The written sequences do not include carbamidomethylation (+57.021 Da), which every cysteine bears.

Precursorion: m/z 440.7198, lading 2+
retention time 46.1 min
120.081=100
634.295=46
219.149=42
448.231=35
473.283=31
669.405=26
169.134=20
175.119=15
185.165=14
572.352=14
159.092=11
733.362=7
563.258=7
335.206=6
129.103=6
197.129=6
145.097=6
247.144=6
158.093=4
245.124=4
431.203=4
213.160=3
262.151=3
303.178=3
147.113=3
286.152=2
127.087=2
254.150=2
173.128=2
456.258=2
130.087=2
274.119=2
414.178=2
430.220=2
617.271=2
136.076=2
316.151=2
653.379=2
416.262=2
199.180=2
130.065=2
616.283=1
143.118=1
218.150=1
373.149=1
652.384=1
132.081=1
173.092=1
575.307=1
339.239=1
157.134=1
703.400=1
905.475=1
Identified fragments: y1 = 175.12; y2 = 262.15; y3 = 448.23; y4 = 563.26; y5 = 634.30; y6 = 733.36; b2 = 247.14; y1-17 = 158.09; y2-17 = 245.12; y3-18 = 430.22; y3-17 = 431.20; y5-18 = 616.28; y5-17 = 617.27; a2 = 219.15; int WS = 274.12; int ADW = 373.15; imm. F = 120.08; imm. W = 159.09
Leading candidate: FVADWSR (0.99)
Chemical formula: C41H57N11O11
Monoisotopic mass: 879.4239 Da
Precursor error: +1.3 ppm
Explained intensity: 62%
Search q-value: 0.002

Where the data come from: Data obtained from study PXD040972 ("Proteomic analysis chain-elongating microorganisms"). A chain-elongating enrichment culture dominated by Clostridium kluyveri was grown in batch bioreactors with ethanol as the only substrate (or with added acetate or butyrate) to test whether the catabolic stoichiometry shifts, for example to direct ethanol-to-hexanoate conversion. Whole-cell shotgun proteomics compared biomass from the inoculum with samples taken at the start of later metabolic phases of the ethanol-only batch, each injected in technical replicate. Conditions of this sample: organism: Clostridium kluyveri-dominated enrichment culture; material: cell pellet; medium: mineral medium. Protease for the digest: trypsin. MS instrument: Q Exactive | fragmentation: HCD.